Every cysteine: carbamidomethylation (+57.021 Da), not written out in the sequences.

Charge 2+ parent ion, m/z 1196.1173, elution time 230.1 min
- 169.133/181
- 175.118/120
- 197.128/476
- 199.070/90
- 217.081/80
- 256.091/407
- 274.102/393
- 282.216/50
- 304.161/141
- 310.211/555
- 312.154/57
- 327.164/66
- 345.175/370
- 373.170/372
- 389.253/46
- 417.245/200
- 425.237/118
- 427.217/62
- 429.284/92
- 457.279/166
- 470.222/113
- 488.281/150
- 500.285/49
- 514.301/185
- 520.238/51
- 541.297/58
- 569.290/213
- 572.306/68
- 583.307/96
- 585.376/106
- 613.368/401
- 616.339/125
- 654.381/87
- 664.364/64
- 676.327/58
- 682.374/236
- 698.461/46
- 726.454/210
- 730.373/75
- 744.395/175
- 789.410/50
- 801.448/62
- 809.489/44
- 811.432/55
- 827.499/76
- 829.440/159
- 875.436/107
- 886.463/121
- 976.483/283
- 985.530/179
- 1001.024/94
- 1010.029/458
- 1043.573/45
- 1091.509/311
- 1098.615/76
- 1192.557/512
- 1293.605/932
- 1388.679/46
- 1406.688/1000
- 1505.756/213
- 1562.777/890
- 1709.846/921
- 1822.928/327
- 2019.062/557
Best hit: DTGVPVIFGVLTTDTMQQALER
How sure: 60%
Not ruled out: ESGVPVIFGVLTTDTMQQALER 40%
Another sequence also explains some of the peaks.
Neutral mass: 2390.220 Da
Peak annotations (best match): 169.133 int. VP-CO | 175.118 y1 | 197.128 int. VP | 199.070 b2-H2O | 217.081 b2 | 256.091 b3-H2O | 274.102 b3 | 304.161 y2 | 310.211 int. PVI | 345.175 a4 | 373.170 b4 | 417.245 y3 | 457.279 int. PVIF | 470.222 b5 | 488.281 y4 | 514.301 int. PVIFG | 541.297 a6 | 569.290 b6 | 613.368 int. PVIFGV | 616.339 y5 | 654.381 a7 | 664.364 b7-H2O | 682.374 b7 | 744.395 y6 | 801.448 a8 | 811.432 b8-H2O | 829.440 b8 | 875.436 y7 | 886.463 b9 | 976.483 y8 | 985.530 b10 | 1001.024 y18-H2O++ | 1010.029 y18++ | 1091.509 y9 | 1098.615 b11 | 1192.557 y10 | 1293.605 y11 | 1388.679 y12-H2O | 1406.688 y12 | 1505.756 y13 | 1562.777 y14 | 1709.846 y15 | 1822.928 y16 | 2019.062 y18

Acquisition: Proteins extracted in 2% SDC with sonication, reduced, alkylated and digested twice with trypsin, desalted on C18 tips; label-free reverse-phase nanoLC (180 min gradient) on a Q Exactive Plus, positive mode, top-10 HCD. Experimental condition: organism: Synechococcus; treatment: cyanophage infection. Proteins were proteolysed with trypsin. Tandem mass spectra were obtained by HCD.